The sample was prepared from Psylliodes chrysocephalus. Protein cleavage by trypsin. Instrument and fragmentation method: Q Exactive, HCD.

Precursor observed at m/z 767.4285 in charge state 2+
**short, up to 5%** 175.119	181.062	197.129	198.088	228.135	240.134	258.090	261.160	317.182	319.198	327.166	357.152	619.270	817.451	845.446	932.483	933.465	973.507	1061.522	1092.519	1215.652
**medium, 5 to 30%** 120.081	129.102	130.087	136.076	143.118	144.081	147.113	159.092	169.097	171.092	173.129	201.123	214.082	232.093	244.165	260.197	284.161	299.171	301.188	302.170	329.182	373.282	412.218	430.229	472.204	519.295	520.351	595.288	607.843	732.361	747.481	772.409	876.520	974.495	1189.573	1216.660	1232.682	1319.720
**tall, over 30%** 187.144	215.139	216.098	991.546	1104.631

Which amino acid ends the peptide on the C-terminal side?
Lysine, i.e. K.

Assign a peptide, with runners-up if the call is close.
TLSQIDENIFLIK
P(correct): 99%

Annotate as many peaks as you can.
120.081 -> imm F | 129.102 -> y1-H2O | 130.087 -> y1-NH3 | 147.113 -> y1 | 173.129 -> LS-CO internal | 187.144 -> a2 | 197.129 -> b2-H2O | 198.088 -> SQ-H2O internal | 201.123 -> LS internal | 215.139 -> b2 | 216.098 -> SQ internal | 228.135 -> NI internal | 260.197 -> y2 | 261.160 -> IF internal | 284.161 -> b3-H2O | 302.170 -> b3 | 329.182 -> LSQ internal | 373.282 -> y3 | 412.218 -> b4-H2O | 430.229 -> b4 | 472.204 -> IDEN internal | 520.351 -> y4 | 607.843 -> y10-H2O^2 | 747.481 -> y6 | 876.520 -> y7 | 991.546 -> y8 | 1104.631 -> y9 | 1215.652 -> y10-NH3 | 1216.660 -> y10-NH3+i | 1232.682 -> y10 | 1319.720 -> y11

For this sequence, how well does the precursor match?
Since the calculated m/z is 767.4298, the error works out to -1.7 ppm.

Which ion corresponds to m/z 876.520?
That peak, m/z 876.520, is y7: the last 7 residues (ENIFLIK), charge 1+.

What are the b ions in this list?
b2, b3 and b4.

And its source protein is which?
Laminin subunit gamma-1 (PSYICH_LOCUS1094, A0A9P0G280), residues 1108 to 1120.